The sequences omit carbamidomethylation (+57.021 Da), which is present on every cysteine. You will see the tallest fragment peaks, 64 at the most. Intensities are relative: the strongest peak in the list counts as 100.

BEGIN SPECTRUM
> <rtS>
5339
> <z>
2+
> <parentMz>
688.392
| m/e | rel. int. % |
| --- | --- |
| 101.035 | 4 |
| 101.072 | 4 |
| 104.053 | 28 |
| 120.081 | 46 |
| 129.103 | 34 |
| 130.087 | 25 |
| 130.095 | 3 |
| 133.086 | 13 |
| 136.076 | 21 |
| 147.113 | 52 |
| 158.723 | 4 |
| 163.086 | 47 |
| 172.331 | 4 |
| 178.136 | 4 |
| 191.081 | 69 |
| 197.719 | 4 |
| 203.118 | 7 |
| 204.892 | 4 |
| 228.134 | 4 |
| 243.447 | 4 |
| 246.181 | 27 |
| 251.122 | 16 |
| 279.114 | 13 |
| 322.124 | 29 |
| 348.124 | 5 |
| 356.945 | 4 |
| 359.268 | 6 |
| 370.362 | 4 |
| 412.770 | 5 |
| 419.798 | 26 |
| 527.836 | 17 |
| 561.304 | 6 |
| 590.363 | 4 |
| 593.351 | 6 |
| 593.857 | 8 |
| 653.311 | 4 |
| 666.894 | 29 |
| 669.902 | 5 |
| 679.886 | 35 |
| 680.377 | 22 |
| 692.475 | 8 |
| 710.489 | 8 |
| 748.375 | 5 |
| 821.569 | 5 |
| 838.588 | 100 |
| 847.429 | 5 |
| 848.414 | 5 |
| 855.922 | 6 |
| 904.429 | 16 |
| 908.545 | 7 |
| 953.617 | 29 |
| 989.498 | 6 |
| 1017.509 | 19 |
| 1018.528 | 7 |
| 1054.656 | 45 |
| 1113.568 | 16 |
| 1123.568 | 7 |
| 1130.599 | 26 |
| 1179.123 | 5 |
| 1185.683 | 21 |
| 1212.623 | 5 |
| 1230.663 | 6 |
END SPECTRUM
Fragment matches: 147.113 (y1), 246.181 (y2), 359.268 (y3), 838.588 (y7), 419.798 (y7++), 953.617 (y8), 1054.656 (y9), 527.836 (y9++), 1185.683 (y10), 593.351 (y10++), 191.081 (b1), 322.124 (b2), 904.429 (b7), 1017.509 (b8), 1130.599 (b9), 129.103 (y1-H2O), 130.087 (y1-NH3), 821.569 (y7-NH3), 1113.568 (b9-NH3), 1212.623 (b10-NH3), 163.086 (a1), 679.886 (p-NH3++), 348.124 (int. MTD), 104.053 (immonium M), 120.081 (immonium F), 593.857 (y10++ iso1)
Interpretation: (+43.01)-FMTDPIRILVK (0.99)
Modified residues: carbamylation on the N-terminus; Monoisotopic mass: 1374.7693 Da; Intensity explained: 74%; Bond coverage: 8 of 10; Protein's organism: Homo sapiens; Order not shown by the fragments: P5-R7

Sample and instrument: Source species: Homo sapiens. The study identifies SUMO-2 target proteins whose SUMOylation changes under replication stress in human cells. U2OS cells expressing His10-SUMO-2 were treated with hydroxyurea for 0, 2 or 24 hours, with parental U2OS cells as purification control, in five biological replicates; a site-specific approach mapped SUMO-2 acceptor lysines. Sample details: strain: U2OS; treatment: hydroxyurea; time: 2 h; extract: His10-SUMO-2 conjugate purification (denaturing). Digestion protease: trypsin. Fragmented using HCD.